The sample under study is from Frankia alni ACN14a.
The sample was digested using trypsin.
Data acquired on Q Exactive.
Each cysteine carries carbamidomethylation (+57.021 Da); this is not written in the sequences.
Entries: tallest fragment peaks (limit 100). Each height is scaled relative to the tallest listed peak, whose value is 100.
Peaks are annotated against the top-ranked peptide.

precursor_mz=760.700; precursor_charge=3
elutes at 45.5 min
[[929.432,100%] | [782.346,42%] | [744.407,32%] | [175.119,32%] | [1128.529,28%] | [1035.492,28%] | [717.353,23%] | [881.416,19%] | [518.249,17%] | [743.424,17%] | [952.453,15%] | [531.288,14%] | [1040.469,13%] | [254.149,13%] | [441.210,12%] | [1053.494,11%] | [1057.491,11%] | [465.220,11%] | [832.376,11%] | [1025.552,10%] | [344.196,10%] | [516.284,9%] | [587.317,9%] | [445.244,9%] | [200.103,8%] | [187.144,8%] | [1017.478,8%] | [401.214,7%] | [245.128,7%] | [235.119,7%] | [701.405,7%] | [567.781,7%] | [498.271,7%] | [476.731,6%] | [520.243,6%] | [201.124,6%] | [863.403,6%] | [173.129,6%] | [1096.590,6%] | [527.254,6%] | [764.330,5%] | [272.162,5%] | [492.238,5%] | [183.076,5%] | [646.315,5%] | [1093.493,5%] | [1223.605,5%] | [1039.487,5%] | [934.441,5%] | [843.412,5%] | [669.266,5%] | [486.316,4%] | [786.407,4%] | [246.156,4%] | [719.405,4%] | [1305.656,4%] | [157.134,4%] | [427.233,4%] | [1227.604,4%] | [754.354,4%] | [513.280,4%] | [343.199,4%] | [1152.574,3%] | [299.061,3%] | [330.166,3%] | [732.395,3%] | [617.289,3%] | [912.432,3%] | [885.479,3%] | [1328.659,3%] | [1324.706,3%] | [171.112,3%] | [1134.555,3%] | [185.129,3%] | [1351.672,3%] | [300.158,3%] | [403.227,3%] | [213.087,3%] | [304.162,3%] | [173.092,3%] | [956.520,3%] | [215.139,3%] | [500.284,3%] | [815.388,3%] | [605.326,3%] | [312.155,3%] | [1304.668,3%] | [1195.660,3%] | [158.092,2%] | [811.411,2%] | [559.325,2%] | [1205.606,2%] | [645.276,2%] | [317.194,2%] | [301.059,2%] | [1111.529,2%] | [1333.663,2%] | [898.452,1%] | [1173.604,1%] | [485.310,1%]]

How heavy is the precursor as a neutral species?
The neutral mass is 2279.078 Da, from (m/z − 1.00728) × 3.

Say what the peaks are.
175.119 [y1+]; 304.162 [y2+]; 403.227 [y3+]; 531.288 [y4+]; 646.315 [y5+]; 717.353 [y6+]; 832.376 [y7+]; 929.432 [y8+]; 465.220 [y8++]; 1057.491 [y9+]; 1128.529 [y10+]; 1227.604 [y11+]; 1328.659 [y12+]; 235.119 [b2+]; 669.266 [b6+]; 782.346 [b7+]; 881.416 [b8+]; 441.210 [b8++]; 952.453 [b9+]; 476.731 [b9++]; 1053.494 [b10+]; 527.254 [b10++]; 1152.574 [b11+]; 1223.605 [b12+]; 1351.672 [b13+]; 158.092 [y1-NH3+]; 513.280 [y4-H2O+]; 1039.487 [y9-H2O+]; 1040.469 [y9-NH3+]; 520.243 [y9-H2O++]; 764.330 [b7-H2O+]; 863.403 [b8-H2O+]; 934.441 [b9-H2O+]; 1035.492 [b10-H2O+]; 518.249 [b10-H2O++]; 1134.555 [b11-H2O+]; 567.781 [b11-H2O++]; 1205.606 [b12-H2O+]; 1333.663 [b13-H2O+]; 754.354 [a7+]; 171.112 [int. GL]; 173.092 [int. AT]; 173.129 [int. TV-CO]; 200.103 [int. AQ]; 201.124 [int. TV]; 213.087 [int. PD]; 245.128 [int. PF]; 254.149 [int. VAT-H2O]; 272.162 [int. VAT]; 343.199 [int. ATVA]

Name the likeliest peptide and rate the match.
1. HPFDDGLVATVAQPDADQVER, probability 0.99

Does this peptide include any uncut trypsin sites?
No.

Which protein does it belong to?
Succinate-semialdehyde dehydrogenase I, NADP-dependent (FRAAL6082, Q0RCW8), residues 24 to 44.